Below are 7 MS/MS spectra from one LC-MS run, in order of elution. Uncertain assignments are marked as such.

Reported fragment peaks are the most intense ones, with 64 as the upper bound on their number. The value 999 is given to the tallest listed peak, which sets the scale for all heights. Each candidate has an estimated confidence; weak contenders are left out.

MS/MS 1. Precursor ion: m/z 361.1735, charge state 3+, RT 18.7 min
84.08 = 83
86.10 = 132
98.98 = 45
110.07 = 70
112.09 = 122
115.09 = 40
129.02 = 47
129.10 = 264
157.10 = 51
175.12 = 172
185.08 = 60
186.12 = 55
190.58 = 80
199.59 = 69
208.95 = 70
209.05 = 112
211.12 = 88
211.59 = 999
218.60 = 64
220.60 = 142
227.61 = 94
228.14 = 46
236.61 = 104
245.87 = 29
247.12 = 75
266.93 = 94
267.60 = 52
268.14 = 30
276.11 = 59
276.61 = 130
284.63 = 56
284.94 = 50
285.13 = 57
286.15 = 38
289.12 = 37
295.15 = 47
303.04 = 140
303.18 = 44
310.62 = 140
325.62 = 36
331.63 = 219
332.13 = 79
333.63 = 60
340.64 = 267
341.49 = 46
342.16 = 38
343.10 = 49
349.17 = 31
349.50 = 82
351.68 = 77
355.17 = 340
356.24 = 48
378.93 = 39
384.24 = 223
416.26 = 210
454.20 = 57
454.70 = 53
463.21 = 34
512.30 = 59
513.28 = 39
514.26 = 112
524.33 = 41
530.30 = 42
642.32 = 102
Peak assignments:
y1: 175.12
y2: 303.18
y3: 416.26
y4 2+: 285.13
y7 2+: 463.21
b2: 157.10
b4: 384.24
b5: 513.28
b6 2+: 333.63
b8 2+: 454.20
y2-NH3: 286.15
y4-H2O 2+: 276.11
y4-NH3 2+: 276.61
y5-H2O 2+: 340.64
y7-NH3 2+: 454.70
a2: 129.10
a4: 356.24
parent-H2O 3+: 355.17
L/I immonium: 86.10
R-NH3 immonium: 112.09
Peptide call: GVAREDIQR with a calcium ion in place of two protons (+37.947 Da); the site is not settled (probable)

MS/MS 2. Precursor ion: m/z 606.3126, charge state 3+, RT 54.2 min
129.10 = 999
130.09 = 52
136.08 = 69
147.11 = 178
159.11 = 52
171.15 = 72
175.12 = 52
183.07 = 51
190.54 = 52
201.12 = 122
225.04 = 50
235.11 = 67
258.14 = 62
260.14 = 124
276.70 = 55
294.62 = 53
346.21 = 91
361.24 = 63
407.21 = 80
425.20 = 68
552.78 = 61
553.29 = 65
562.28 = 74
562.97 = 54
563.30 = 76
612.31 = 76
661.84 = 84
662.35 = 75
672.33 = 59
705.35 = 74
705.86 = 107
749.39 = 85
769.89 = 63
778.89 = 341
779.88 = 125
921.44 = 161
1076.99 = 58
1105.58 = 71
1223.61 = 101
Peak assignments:
y1: 147.11
y3: 361.24
y5: 563.30
y7: 749.39
y9: 921.44
y12: 1223.61
y12 2+: 612.31
y13 2+: 661.84
y14 2+: 705.35
y15 2+: 778.89
b2: 260.14
b3: 407.21
y1-H2O: 129.10
y1-NH3: 130.09
y15-H2O 2+: 769.89
y14 2+ M+1: 705.86
Peptide call: MKFSVSSKGDSVSDTLK isolated at M+1 (confident)

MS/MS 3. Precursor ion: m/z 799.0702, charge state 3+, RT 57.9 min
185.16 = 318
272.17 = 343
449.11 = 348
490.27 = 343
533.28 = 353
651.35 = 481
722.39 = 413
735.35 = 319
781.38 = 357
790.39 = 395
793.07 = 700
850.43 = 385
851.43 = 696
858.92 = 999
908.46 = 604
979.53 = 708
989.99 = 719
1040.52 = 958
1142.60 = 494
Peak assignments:
y2: 272.17
y5: 651.35
y6: 722.39
y7: 851.43
y8: 979.53
y8 2+: 490.27
y9: 1142.60
y15 2+: 858.92
y16 2+: 908.46
y17 2+: 989.99
y18 2+: 1040.52
y15-NH3 2+: 850.43
parent-NH3 3+: 793.07
Peptide call: EGKTYVGTTDTVYKEALEHPR isolated at M+1 (confident)

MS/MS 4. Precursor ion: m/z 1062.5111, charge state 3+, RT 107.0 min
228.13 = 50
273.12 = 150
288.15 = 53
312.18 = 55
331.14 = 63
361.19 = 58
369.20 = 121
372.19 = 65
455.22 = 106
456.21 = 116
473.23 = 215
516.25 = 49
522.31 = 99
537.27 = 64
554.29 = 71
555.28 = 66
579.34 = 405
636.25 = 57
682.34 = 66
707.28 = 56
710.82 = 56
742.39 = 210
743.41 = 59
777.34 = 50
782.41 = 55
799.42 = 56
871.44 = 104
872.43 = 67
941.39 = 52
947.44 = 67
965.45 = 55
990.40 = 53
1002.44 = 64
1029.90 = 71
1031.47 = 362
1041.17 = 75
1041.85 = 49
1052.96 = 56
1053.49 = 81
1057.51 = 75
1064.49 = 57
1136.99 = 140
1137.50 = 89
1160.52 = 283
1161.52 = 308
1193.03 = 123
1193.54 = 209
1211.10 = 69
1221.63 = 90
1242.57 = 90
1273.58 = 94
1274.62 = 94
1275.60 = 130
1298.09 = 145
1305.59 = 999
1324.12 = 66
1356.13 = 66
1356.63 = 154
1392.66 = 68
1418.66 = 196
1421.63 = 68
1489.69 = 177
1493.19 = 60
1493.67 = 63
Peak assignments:
y2: 312.18
y3: 369.20
y5: 579.34
y6: 742.39
y7: 871.44
y8: 1031.47
y8 2+: 516.25
y9: 1160.52
y10: 1273.58
y11 2+: 710.82
y20 2+: 1193.03
y21 2+: 1242.57
y23 2+: 1356.13
b3: 288.15
b5: 473.23
b8: 799.42
y11-CH4SO: 1356.63
y17-NH3 2+: 990.40
y22-NH3 2+: 1298.09
b5-H2O: 455.22
b5-NH3: 456.21
b6-H2O: 554.29
b6-NH3: 555.28
b7-H2O: 682.34
b8-NH3: 782.41
b18-NH3 2+: 947.44
internal VQ: 228.13
internal SNA: 273.12
internal SNAV: 372.19
y9 M+1: 1161.52
y20 2+ M+1: 1193.54
Peptide call: SISNAVQVIFKDGTSTDM[Oxidation]IEC[Carbamidomethyl]EYPLGHR isolated at M+2 (probable)

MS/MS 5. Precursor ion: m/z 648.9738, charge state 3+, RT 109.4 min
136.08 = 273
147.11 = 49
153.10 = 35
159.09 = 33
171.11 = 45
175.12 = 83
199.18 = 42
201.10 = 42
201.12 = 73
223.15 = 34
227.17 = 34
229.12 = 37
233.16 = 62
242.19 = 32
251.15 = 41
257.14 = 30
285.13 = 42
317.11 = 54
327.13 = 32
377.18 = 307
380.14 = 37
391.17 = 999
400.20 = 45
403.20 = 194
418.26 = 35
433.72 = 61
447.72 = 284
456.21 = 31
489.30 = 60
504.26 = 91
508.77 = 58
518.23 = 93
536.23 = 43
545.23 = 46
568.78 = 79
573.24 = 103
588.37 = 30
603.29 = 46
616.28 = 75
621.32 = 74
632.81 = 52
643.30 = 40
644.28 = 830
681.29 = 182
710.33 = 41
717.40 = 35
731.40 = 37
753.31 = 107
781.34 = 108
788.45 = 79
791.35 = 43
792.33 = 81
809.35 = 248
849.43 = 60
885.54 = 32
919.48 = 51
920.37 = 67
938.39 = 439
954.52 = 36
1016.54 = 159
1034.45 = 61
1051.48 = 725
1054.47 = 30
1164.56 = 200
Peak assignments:
y1: 175.12
y3: 403.20
y4: 518.23
y5: 681.29
y6: 809.35
y7: 938.39
y8: 1051.48
y9: 1164.56
b5: 573.24
b6: 644.28
b7: 781.34
b7 2+: 391.17
b8 2+: 447.72
b9 2+: 504.26
b10 2+: 568.78
b11 2+: 632.81
y8-NH3: 1034.45
parent-NH3 3+: 643.30
internal IL-CO: 199.18
internal HI-CO: 223.15
internal IL: 227.17
internal HI: 251.15
Y immonium: 136.08
W immonium: 159.09
Peptide call: M[Oxidation]S[Dehydrated]GWLAHILEQYDNNR (likely); MS[Dehydrated]GW[Oxidation]LAHILEQYDNNR (unlikely)
The site of the modification is ambiguous.

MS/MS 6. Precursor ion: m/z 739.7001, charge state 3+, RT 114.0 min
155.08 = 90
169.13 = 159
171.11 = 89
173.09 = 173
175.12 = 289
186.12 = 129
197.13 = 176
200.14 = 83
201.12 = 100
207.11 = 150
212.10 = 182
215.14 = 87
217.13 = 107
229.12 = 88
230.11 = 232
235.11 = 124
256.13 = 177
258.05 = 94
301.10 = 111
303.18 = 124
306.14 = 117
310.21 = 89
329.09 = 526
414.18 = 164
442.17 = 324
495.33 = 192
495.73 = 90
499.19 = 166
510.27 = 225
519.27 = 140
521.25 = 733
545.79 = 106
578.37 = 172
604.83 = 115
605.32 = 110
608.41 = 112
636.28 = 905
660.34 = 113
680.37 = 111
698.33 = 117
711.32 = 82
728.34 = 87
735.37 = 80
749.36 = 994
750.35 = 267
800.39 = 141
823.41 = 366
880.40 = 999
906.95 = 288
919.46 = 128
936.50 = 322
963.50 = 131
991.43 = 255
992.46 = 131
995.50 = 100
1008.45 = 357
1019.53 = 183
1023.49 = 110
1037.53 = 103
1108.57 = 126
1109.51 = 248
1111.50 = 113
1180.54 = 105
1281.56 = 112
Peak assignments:
y1: 175.12
y2: 303.18
y4: 521.25
y5: 636.28
y6: 749.36
y7: 880.40
y8: 1008.45
y9: 1109.51
y10: 1180.54
b2: 258.05
b3: 329.09
b4: 442.17
b5: 499.19
b8: 823.41
b9: 936.50
b10 2+: 519.27
b11: 1108.57
b12 2+: 605.32
y8-NH3: 991.43
y8-H2O 2+: 495.73
b9-NH3: 919.46
b10-H2O: 1019.53
b10-H2O 2+: 510.27
b11-H2O 2+: 545.79
b13-H2O 2+: 660.34
a3: 301.10
a4: 414.18
internal TA-H2O: 155.08
internal PV-CO: 169.13
internal LG: 171.11
internal TA: 173.09
internal GK: 186.12
internal PV: 197.13
internal LD-CO: 201.12
internal TQ-H2O: 212.10
internal IT: 215.14
internal LD: 229.12
internal TQ: 230.11
internal PVI: 310.21
Peptide call: C[Pyro-carbamidomethyl]NALGKPVITATQMLDSMQR (likely)

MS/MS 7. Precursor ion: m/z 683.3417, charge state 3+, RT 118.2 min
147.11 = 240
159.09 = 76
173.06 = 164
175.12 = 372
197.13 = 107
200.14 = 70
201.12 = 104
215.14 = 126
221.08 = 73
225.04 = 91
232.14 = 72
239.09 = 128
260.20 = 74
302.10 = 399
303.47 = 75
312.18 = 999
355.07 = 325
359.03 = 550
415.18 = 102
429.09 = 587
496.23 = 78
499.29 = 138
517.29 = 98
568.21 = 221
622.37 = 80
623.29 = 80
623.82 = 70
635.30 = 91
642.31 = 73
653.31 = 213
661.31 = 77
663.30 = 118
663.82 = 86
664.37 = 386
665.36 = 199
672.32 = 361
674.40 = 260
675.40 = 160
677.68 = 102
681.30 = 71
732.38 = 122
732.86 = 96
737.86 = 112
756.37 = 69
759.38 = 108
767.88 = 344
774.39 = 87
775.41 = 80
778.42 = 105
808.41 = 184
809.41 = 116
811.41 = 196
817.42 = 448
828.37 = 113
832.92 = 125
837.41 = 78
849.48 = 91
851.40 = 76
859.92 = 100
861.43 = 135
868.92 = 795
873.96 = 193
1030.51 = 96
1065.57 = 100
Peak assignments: no ion series assigned
Peptide call: none found

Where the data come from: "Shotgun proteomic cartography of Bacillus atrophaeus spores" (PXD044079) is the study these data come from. Sample species: Bacillus atrophaeus ATCC 9372. The sample was digested using trypsin. Acquired on Q Exactive HF.